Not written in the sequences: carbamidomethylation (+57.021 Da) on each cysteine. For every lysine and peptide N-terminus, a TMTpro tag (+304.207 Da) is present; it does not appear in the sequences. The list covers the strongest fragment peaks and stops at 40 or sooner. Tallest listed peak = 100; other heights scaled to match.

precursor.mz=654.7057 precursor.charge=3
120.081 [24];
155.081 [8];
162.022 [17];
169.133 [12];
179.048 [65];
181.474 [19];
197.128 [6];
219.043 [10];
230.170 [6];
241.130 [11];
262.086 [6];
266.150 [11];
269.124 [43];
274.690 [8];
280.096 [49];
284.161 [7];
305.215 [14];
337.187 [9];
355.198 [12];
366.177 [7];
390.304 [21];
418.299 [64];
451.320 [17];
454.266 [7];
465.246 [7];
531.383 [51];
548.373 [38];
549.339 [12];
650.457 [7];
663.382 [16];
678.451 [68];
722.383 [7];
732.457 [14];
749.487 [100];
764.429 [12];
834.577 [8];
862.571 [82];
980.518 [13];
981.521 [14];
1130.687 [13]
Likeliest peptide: IIFALPGNPVSAVVTC
P(correct): 99%
Other possibilities: none
PTMs: only the fixed ones
Calculated mass: 1961.0981 Da
Intensity explained: 76%
Backbone bonds with an ion: 8 of 15
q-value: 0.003
Measured neutral mass: 1961.095 Da
Cleavage: one end was not made by the enzyme
Stretches of unproven order: P6-N8, P9-V14
Annotated peaks:
120.081 F immonium
155.081 int. PG
169.133 int. PV-CO
179.048 y1+
197.128 int. PV
262.086 y2-H2O+
266.150 int. PVS-H2O
269.124 int. PGN
280.096 y2+
284.161 int. PVS
305.215 tag ion
355.198 int. PVSA
366.177 int. PGNP
390.304 a1+
418.299 b1+
454.266 int. PVSAV
465.246 int. PGNPV
531.383 b2+
650.457 a3+
678.451 b3+
749.487 b4+
834.577 a5+
862.571 b5+
1130.687 b8+

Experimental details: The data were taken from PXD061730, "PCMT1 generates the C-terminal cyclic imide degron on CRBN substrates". The study covers Homo sapiens and Mus musculus. Conditions of this sample: run type: fraction series; material: hippocampus; tmt channels: wild type and Crbn knockout mice (4 each); fraction: 14. Proteins were proteolysed with trypsin. Precursors were fragmented using HCD; instrument: Orbitrap Eclipse.